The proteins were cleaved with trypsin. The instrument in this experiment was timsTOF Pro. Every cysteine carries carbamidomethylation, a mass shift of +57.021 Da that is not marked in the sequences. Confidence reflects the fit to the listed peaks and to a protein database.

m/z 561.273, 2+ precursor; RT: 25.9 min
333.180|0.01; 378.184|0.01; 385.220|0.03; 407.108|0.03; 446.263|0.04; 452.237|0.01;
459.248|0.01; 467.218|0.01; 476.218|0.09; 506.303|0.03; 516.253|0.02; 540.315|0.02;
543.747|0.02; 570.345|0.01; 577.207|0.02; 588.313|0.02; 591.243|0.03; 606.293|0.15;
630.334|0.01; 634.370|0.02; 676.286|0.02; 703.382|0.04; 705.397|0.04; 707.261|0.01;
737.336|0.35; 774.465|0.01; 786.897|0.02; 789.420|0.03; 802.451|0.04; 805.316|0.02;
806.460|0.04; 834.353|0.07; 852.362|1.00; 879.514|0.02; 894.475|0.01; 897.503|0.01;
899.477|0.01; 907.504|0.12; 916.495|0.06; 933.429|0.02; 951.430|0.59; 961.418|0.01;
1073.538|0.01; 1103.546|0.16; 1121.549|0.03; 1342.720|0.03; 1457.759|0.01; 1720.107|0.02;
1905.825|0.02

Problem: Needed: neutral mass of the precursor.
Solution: Neutral mass: 1120.531 Da; formula: (m/z − 1.00728) × 2.

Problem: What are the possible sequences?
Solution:
  GLVDMCIGEK (very strong)

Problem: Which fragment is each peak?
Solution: 333.180: y3+; 407.108: int(DMC); 446.263: y4+; 467.218: y8-H2O++; 476.218: y8++; 516.253: b5+; 606.293: y5+; 676.286: b6+; 737.336: y6+; 834.353: y7-H2O+; 852.362: y7+; 933.429: y8-H2O+; 951.430: y8+